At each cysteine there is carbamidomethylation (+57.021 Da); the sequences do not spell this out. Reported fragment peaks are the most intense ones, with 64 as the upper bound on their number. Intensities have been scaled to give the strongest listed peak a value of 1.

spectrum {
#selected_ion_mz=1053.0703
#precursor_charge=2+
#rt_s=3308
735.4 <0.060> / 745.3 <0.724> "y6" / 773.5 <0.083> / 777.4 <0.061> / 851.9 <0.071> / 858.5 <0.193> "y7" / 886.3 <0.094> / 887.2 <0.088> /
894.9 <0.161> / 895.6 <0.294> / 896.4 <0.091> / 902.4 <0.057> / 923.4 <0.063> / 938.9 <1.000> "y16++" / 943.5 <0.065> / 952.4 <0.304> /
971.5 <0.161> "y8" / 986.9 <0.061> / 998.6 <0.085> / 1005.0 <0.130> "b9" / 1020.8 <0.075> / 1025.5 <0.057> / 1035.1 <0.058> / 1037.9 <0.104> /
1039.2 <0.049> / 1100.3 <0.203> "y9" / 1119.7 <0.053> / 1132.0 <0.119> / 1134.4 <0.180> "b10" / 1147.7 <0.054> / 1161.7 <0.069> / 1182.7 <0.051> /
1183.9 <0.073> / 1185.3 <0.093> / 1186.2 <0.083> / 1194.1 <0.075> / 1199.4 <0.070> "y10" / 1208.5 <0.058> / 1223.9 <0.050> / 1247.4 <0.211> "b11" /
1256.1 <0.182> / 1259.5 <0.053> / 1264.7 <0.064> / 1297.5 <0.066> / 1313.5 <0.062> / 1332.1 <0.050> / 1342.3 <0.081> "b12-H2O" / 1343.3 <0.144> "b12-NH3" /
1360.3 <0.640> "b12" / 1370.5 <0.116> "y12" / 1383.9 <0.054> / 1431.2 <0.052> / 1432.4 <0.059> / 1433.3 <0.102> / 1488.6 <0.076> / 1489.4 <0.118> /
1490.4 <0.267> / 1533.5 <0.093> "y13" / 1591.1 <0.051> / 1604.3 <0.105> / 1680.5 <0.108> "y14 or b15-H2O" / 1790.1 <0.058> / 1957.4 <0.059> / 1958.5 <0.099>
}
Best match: IDPVM[+15.9949]YNGVEIIPLQFLK (prob. 0.99)
PTMs: oxidation on M5 | Explained intensity: 48% | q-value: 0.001 | Stretches of unproven order: I1-D2, P3-M5, N7-G8, P13-K18

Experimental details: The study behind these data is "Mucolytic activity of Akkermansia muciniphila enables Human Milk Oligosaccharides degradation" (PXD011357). The origin of the sample is Akkermansia muciniphila ATCC BAA-835. Sample conditions: strain: Muc T (ATCC BAA-835); material: cells; genotype: wild type; medium: basal medium with 0.5% purified mucin; time: 15 h. Proteins were digested with trypsin. Spectra were acquired by CID fragmentation; the instrument was LTQ Orbitrap. Fragment m/z values are accurate only to about 0.5.